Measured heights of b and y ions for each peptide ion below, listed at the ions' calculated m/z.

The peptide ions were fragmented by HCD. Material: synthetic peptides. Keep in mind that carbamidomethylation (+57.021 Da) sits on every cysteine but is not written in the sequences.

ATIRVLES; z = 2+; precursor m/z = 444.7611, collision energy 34
106.050 99 y1
173.092 31 b2
221.642 6 b4^2
235.092 7 y2
271.176 8 b5^2
442.277 76 b4
541.346 81 b5
603.346 36 y5
654.430 100 b6
716.430 100 y6
783.472 79 b7
817.478 26 y7

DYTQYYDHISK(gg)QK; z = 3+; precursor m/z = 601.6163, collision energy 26
147.113 1 y1
275.171 1 y2
279.098 15 b2
380.145 5 b3
427.746 3 y6^2
485.259 3 y7^2
517.309 1 y3
566.791 10 y8^2
604.341 8 y4
648.323 37 y9^2
671.267 1 b5
712.352 21 y10^2
717.425 4 y5
762.876 100 y11^2
854.484 3 y6
969.511 2 y7
1132.575 3 y8

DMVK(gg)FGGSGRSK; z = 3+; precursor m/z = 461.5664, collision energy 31
147.113 2 y1
234.145 2 y2
247.075 42 b2
267.653 5 y5^2
294.644 1 b4^2
296.164 8 y6^2
324.675 15 y7^2
346.143 5 b3
398.209 28 y8^2
447.267 9 y4
519.278 97 y9^2
534.299 11 y5
568.812 100 y10^2
588.281 3 b4
591.321 22 y6
634.332 6 y11^2
648.342 67 y7
795.411 67 y8

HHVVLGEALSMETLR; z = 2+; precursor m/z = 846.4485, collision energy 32
175.119 16 y1
275.125 91 b2
288.203 4 y2
374.194 28 b3
389.251 7 y3
473.262 16 b4
518.293 2 y4
586.346 13 b5
736.366 9 y6
772.410 2 b7
777.919 21 y14^2
843.447 2 b8
849.450 5 y7
920.487 15 y8
1049.530 8 y9
1106.551 60 y10
1219.635 56 y11
1318.703 97 y12
1417.772 100 y13
1554.831 7 y14

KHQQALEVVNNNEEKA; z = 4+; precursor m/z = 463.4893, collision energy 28
218.150 9 y2
266.161 2 b2
295.643 2 y5^2
297.161 4 b5^2
347.193 11 y3
352.664 2 y6^2
353.703 10 b6^2
383.212 2 b10^3
418.225 68 b7^2
421.226 3 b11^3
459.241 18 b12^3
467.759 100 b8^2
476.235 17 y4
517.293 17 b9^2
522.278 2 b4
574.315 13 b10^2
590.278 11 y5
593.315 5 b5
631.336 6 b11^2
688.357 2 b12^2
704.321 7 y6
706.399 4 b6
818.364 9 y7
835.442 19 b7
934.510 10 b8
1033.579 2 b9

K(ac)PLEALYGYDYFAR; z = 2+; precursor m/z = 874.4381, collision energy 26
175.119 6 y1
246.156 4 y2
268.166 27 b2
381.250 57 b3
393.224 6 y3
510.292 48 b4
556.288 28 y4
581.329 34 b5
671.315 12 y5
694.413 34 b6
740.859 3 y12^2
789.385 46 y13^2
834.378 15 y6
857.477 21 b7
891.400 93 y7
914.498 4 b8
1054.463 100 y8
1077.562 3 b9
1167.547 59 y9
1192.589 9 b10
1238.584 78 y10
1355.652 2 b11
1367.627 52 y11
1480.711 34 y12
1502.720 2 b12
1577.763 22 y13

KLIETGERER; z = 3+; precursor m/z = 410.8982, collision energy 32
175.119 14 y1
230.635 5 y3^2
242.186 2 b2
304.162 4 y2
323.667 2 y5^2
374.191 30 y6^2
438.712 23 y7^2
460.263 3 y3
495.254 93 y8^2
551.796 100 y9^2
646.327 3 y5
747.374 6 y6
876.417 6 y7